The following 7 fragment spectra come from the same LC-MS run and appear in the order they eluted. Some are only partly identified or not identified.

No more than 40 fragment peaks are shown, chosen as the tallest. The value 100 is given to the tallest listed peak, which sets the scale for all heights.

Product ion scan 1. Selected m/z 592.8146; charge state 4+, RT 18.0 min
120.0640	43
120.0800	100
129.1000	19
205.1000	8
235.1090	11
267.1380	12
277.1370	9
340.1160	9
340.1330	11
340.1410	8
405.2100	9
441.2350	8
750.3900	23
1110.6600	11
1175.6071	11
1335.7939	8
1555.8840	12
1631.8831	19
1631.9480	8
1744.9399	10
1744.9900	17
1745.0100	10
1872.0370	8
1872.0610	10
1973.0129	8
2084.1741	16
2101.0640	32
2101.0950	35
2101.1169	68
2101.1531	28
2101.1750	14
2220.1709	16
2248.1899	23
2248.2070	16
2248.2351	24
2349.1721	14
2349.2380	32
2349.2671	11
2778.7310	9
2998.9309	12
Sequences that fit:
#1 KNSKFHRVIKDFMIQGGDFT | good
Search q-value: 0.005
Annotated peaks:
y1: 120.0640
y2: 267.1380
b9: 1110.6600
b13: 1631.8831
b14: 1744.9900
b19+++: 750.3900
b4-NH3: 441.2350
b11-H2O: 1335.7939
imm. F: 120.0800

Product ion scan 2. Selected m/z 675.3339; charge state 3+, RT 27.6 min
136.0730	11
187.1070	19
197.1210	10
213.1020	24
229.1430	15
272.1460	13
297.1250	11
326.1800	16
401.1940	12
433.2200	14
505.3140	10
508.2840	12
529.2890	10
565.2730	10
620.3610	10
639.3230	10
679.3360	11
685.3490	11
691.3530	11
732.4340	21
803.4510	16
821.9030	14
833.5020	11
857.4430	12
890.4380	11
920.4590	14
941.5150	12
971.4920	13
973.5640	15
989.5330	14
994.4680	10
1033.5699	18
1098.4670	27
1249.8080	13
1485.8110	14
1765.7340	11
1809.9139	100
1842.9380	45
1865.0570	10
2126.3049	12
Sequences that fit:
#1 DVGEFRAVTELGRPDAEY | good
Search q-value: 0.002
Annotated peaks:
y8: 920.4590
y16: 1809.9139
b15++: 821.9030
b16++: 857.4430
b17: 1842.9380
a2: 187.1070
internal EFR: 433.2200
imm. Y: 136.0730

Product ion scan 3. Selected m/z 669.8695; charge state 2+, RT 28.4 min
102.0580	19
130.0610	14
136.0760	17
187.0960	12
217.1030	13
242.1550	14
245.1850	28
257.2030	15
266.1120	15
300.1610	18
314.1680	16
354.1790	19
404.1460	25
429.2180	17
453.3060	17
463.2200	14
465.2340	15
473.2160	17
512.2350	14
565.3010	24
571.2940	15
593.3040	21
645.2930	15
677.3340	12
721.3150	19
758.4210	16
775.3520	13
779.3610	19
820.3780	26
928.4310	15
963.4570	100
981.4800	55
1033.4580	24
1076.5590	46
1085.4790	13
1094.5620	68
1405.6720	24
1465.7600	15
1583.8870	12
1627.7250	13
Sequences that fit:
#1 (pyro)-QGPAKGAADTTIIL | good
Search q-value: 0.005
Annotated peaks:
y2: 245.1850
b3: 266.1120
b5: 465.2340
b7: 593.3040
b9: 779.3610
b11: 981.4800
b12: 1094.5620
b11-H2O: 963.4570
b12-H2O: 1076.5590
a7: 565.3010

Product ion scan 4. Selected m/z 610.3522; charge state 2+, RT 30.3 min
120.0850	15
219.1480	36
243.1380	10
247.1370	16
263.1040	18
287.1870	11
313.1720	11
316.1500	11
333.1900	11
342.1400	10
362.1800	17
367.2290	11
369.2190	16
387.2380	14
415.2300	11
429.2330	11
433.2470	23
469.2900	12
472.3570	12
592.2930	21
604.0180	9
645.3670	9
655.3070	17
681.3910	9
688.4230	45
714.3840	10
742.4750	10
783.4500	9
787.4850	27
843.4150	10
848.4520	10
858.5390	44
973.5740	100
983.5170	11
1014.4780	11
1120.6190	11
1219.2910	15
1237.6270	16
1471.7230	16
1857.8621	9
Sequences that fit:
#1 VFDAVTDVIIK | good
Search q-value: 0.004
Annotated peaks:
y4: 472.3570
y6: 688.4230
y7: 787.4850
y8: 858.5390
y9: 973.5740
y10: 1120.6190
b2: 247.1370
b3: 362.1800
a2: 219.1480
internal FD: 263.1040
internal VTD: 316.1500
internal TDVI: 429.2330

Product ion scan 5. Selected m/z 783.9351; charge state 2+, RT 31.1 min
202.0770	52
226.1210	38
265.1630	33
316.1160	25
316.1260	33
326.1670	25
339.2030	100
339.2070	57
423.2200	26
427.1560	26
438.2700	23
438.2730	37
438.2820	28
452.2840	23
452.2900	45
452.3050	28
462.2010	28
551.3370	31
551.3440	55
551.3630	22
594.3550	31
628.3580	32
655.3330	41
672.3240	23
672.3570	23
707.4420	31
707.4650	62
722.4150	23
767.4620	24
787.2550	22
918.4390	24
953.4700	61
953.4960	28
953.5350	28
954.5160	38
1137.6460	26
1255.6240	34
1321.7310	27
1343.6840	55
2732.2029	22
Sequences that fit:
#1 LPQLVGVSTPLQGGSN | good
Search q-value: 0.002
Annotated peaks:
y5: 462.2010
y7: 672.3240
b3: 339.2030
b4: 452.2840
b5: 551.3630
b7: 707.4420
y2-H2O: 202.0770
y4-H2O: 316.1260
internal PQLV: 438.2700
internal PQLVGV: 594.3550

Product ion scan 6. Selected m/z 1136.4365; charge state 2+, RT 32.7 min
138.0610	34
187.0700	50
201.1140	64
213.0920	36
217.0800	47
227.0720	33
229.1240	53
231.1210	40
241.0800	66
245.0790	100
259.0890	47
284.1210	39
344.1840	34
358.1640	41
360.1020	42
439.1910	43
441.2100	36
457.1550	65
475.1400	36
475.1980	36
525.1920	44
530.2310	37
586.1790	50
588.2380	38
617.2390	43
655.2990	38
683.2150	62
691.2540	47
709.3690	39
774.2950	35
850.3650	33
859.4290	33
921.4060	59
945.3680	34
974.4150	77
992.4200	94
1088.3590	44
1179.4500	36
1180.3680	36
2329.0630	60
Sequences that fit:
#1 DLEDFTEAAVDEDDEDEEEG | good
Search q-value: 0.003
Annotated peaks:
b2: 229.1240
b3: 358.1640
b7: 850.3650
b8: 921.4060
b9-H2O: 974.4150
internal DEDD: 475.1400

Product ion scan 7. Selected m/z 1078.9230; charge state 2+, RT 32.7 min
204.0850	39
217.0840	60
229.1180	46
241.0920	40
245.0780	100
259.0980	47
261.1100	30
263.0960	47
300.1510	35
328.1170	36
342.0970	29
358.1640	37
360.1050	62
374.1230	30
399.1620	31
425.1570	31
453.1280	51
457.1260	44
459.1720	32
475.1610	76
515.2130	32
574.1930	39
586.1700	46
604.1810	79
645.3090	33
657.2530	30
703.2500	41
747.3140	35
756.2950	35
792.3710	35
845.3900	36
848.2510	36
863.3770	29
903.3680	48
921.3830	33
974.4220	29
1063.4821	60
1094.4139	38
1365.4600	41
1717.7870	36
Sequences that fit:
#1 ADLEDFTEAAVDEDDEDEE | tentative
Annotated peaks:
y12: 1365.4600
b3: 300.1510
b7: 792.3710
b8: 921.3830
b10: 1063.4821
y2-H2O: 259.0980
y3-H2O: 374.1230
b8-H2O: 903.3680
b9-H2O: 974.4220
internal DED-H2O: 342.0970
internal DLE: 358.1640
internal DED: 360.1050
internal VDED: 459.1720

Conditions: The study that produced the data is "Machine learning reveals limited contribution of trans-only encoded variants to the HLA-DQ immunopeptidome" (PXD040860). The biological material was derived from Homo sapiens. Conditions of this sample: run type: fraction series; strain: IHW09063; material: HLA-homozygous B lymphoblastoid cells; medium: RPMI with 15% fetal bovine serum and sodium pyruvate; extract: HLA-DQ-bound peptides (SPVL3 antibody affinity eluate); fraction: RP-HPLC fraction 22. Digestion enzyme: none used. MS/MS acquired on TripleTOF 5600.